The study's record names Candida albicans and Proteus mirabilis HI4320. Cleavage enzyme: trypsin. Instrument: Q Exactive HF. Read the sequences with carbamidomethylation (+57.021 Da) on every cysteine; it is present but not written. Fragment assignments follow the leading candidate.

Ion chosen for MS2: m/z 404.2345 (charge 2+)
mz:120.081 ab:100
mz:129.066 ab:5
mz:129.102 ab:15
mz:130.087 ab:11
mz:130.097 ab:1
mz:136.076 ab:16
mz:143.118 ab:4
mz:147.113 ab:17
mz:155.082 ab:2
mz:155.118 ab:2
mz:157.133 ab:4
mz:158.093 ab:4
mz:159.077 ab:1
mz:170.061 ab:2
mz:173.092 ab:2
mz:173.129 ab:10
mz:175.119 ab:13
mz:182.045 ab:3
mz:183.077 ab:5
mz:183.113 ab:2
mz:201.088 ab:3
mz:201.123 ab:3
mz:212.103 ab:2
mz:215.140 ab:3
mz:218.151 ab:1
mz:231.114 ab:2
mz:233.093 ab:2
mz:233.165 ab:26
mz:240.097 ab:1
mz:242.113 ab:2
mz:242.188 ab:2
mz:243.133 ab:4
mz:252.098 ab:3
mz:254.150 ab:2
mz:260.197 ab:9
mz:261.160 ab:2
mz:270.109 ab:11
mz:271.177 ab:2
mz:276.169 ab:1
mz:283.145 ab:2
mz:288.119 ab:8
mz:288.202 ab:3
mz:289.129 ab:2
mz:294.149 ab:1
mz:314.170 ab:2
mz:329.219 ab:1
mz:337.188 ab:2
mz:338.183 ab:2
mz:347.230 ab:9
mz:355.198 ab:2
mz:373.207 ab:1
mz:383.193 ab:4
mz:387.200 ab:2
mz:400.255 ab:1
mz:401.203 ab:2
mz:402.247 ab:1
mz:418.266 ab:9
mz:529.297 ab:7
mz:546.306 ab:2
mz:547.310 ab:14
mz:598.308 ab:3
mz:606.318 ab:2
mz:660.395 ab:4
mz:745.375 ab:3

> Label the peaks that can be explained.
147.113 y1 +K | 260.197 y2 +L | 347.230 y3 +S | 418.266 y4 +A | 547.310 y5 +E | 660.395 y6 +I | 261.160 b2 +FI | 129.102 y1-H2O | 130.087 y1-NH3 | 242.188 y2-H2O | 329.219 y3-H2O | 400.255 y4-H2O | 201.123 y4-NH3^2 | 529.297 y5-H2O | 233.165 a2 | 159.077 internal AS | 173.092 internal EA-CO | 183.077 internal EA-H2O | 201.088 internal EA | 215.140 internal IE-CO | 243.133 internal IE | 270.109 internal EAS-H2O | 288.119 internal EAS | 314.170 internal IEA | 401.203 internal IEAS | 120.081 immonium F

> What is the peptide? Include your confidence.
* FIEASLK | 0.99

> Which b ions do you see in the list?
b2.